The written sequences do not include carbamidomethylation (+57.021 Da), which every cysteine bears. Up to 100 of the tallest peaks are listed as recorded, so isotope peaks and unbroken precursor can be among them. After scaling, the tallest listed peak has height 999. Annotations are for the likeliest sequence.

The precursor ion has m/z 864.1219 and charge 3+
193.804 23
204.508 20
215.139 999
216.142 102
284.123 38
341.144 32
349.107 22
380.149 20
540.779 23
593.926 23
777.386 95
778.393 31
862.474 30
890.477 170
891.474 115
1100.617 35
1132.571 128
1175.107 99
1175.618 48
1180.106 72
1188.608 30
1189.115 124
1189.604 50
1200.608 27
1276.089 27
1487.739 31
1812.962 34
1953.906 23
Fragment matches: y2 +PV at 215.139, b7 at 777.386, b8 +I at 890.477, b10 +PL at 1100.617, b23^2+ at 1188.608, b23-NH3^2+ at 1180.106, a8 at 862.474, internal PGE at 284.123, internal PGEG at 341.144, y2 isotope at 216.142, b7 isotope at 778.393, b8 isotope at 891.474
Top hit: LSYEAGRIPLKQYGTASSPGEGLPV (confidence 0.60)
Neutral mass: 2589.344 Da

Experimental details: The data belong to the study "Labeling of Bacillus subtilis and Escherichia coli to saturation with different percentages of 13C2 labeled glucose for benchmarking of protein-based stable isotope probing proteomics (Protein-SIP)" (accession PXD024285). Species in the dataset: Escherichia coli and Bacillus subtilis subsp. subtilis 6051-HGW. The sample: strain: ATCC 6051; material: cells; medium: Bacillus minimal medium with glucose; treatment: glucose-2-13C labeling; dose: 0% 13C2 glucose (natural abundance). Digestion enzyme: trypsin. Fragmentation: HCD; instrument: Q Exactive Plus.